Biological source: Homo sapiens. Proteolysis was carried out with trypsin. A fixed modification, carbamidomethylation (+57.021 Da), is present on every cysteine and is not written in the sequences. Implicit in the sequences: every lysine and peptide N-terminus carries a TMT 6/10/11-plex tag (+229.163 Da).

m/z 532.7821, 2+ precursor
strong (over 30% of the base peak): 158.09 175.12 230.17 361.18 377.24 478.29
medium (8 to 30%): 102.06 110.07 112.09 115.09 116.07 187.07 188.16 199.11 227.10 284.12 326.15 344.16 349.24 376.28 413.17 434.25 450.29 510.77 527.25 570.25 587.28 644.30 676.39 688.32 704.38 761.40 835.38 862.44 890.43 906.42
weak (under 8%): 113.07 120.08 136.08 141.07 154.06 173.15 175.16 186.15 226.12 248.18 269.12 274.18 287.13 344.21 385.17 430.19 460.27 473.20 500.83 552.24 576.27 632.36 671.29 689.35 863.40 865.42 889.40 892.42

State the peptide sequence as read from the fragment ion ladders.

Converting the precursor at m/z 532.7821 (2+) to neutral mass gives 1063.550 Da.

y series, reading in from the C-terminus, initial value water plus a proton (19.018):
y1 175.12: +156.10 = R
y(n) 361.18: +186.06 = a mass that would fit W, or A + D, or E + G
y(n) 587.28: +226.10 = a mass that would fit E + P
y(n) 688.32: +101.04 = T
Beyond the last y ion, up to the whole peptide (MH+): 376.24 = F with the terminal +229.16

Reading the b ions from the N-terminus, with a proton (1.007) as the start:
b1 377.24: +376.23 = F with the terminal +229.16
b2 478.29: +101.05 = T
b4 704.38: +226.09 = a mass that would fit E + P
b5 761.40: +57.02 = G
The gap from the last b ion to the whole peptide (MH+, less water) is 285.15, which corresponds to a mass that would fit E + R, or V + W

The complement of y 175.12 lies 129.04 from b 761.40: E

These singly charged ions give only part of the sequence: FT<gap 226.09>GER.

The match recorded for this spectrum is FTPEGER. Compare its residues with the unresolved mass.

Gap 226.09 -> PE (226.095)
Peptide mass: 1063.550 Da (calculated).

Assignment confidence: good
Peaks accounted for: y1 +R (175.12); y3 +GE (361.18); y5 +PE (587.28); y6 +T (688.32); b1 +F (377.24); b2 +T (478.29); b4 +PE (704.38); b5 +G (761.40); y1-NH3 (158.09); y2-NH3 (287.13); y3-NH3 (344.16); y4-NH3 (473.20); y5-NH3 (570.25); y6-NH3 (671.29); b2-H2O (460.27); a1 (349.24); a2 (450.29); a4 (676.39); internal-EG (187.07); internal-TP (199.11); internal-PE (227.10); internal-PEG (284.12); internal-TPEG (385.17); internal-PEGE (413.17); imm E (102.06); imm R-NH3 (112.09); imm F (120.08); whole tag (230.17)